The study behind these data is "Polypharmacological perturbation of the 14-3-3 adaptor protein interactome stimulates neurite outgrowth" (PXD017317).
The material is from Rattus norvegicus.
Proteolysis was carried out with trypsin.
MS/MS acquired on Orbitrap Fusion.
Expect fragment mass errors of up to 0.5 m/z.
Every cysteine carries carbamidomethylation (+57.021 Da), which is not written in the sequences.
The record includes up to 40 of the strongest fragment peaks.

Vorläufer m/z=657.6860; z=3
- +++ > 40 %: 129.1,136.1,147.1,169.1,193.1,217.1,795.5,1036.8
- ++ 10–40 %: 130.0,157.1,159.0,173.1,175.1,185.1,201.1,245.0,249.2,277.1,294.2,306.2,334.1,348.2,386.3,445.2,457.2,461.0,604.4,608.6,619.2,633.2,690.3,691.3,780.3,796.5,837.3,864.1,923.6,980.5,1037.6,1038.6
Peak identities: 147.1 y1+ +K, 159.0 y3++ +VA, 445.2 y4+ +Q, 795.5 y7+ +PRP, 923.6 y8+ +K, 1036.8 y9+ +I, 619.2 y11++ +TV, 864.1 y15++, 245.0 b2+ +LM, 129.1 y1-H2O+, 201.1 y2-NH3+, 217.1 a2+, 796.5 y7+ M+1, 1037.6 y9+ M+1
First choice: LMEDMDTVIKPRPQVAK
P(correct): 0.99
Modified residues: none
Monoisotopic mass: 1970.0329 Da
Share of listed intensity explained: 42%
Bond coverage: 8 of 16
From protein: Calmodulin-regulated spectrin-associated protein 2 (Camsap2, D4AEC2)
Observed mass: 1970.036 Da
Residues the ladder does not order: L1-M2, E3-D6, T7-V8, P11-P13, V15-A16